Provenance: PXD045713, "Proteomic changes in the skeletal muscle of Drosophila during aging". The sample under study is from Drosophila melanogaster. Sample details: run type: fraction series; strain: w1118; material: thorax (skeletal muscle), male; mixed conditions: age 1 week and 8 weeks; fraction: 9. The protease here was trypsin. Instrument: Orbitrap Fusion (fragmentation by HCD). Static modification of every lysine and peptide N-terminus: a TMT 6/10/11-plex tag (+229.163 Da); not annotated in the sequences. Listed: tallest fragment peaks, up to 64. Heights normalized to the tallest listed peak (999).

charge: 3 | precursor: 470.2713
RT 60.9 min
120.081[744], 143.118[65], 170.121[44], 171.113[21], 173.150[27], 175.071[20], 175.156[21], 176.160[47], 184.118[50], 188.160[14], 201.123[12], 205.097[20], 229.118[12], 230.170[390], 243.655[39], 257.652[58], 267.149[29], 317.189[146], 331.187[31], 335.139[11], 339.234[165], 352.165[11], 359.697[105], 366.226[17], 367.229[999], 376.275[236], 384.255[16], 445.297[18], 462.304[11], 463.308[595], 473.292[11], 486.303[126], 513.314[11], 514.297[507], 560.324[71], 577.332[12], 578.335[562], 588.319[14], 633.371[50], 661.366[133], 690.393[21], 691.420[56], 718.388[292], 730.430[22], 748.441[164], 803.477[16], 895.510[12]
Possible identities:
1) HFFGLDSK (very strong, 99%)
Formula: C61[13C]8H103N13[15N]2O16 | Explained intensity: 92% | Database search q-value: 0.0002 | From protein: Apolipoprotein lipid transfer particle (Apoltp, Q7KTG2) | Protein positions: 4201-4208 | Measured neutral mass: 1407.792 Da | Stretches of unproven order: none
Fragment annotation: [(367.229, "b1"), (120.081, "imm F"), (463.308, "y2"), (578.335, "y3"), (514.297, "b2"), (230.170, "whole tag"), (718.388, "b4"), (376.275, "y1"), (339.234, "a1"), (748.441, "y5"), (661.366, "b3"), (486.303, "a2"), (359.697, "b4²⁺"), (560.324, "y3-H2O"), (143.118, "internal GL-CO"), (257.652, "b2²⁺"), (691.420, "y4"), (633.371, "a3"), (184.118, "b1²⁺"), (331.187, "b3²⁺"), (730.430, "y5-H2O"), (690.393, "a4"), (171.113, "internal GL"), (205.097, "internal FG"), (445.297, "y2-H2O"), (229.118, "internal LD"), (895.510, "y6"), (201.123, "internal LD-CO"), (352.165, "internal FFG")]